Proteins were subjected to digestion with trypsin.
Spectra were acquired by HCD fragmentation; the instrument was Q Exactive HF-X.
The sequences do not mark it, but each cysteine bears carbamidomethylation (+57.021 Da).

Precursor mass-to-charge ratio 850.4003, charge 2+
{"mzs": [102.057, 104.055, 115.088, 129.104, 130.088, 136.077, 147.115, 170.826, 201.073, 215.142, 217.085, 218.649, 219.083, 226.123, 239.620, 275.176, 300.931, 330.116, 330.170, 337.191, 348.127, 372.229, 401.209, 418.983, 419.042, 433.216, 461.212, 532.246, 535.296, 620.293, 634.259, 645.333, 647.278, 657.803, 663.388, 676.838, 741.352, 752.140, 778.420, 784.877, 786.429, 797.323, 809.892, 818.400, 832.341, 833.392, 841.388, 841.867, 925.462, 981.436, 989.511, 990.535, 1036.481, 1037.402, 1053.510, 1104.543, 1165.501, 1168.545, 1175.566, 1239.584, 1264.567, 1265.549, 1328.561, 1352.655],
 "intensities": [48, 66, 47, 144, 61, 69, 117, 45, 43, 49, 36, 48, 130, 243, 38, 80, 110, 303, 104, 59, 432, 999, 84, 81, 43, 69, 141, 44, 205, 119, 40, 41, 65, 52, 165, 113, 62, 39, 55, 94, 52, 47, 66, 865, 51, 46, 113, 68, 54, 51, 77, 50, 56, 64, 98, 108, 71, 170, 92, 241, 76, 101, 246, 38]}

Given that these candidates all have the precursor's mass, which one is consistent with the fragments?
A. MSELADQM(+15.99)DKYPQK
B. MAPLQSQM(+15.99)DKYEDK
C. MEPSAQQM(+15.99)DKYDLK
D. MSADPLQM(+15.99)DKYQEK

Choice A (MSELADQM(+15.99)DKYPQK).

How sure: almost certain, 99%
Explained peaks: y1 147.115, y2 275.176, y3 372.229, y4 535.296, y5 663.388, y6 778.420, y7 925.462, y8 1053.510, y9 1168.545, y10 1239.584, y10++ 620.293, y11 1352.655, y11++ 676.838, y12++ 741.352, y13++ 784.877, b2 219.083, b3 348.127, b4 461.212, b5 532.246, b6 647.278, b9 1037.402, b10 1165.501, b11 1328.561, y1-H2O 129.104, y1-NH3 130.088, y8-CH4SO 989.511, y8-NH3 1036.481, y9-CH4SO 1104.543, b2-H2O 201.073, b3-H2O 330.116, b11-CH4SO 1264.567, a4 433.216, prec-CH4SO++ 818.400, prec-H2O++ 841.388, internal SE 217.085, internal PQ 226.123, internal SEL 330.170, internal SELA 401.209, imm E 102.057, imm M 104.055, imm Y 136.077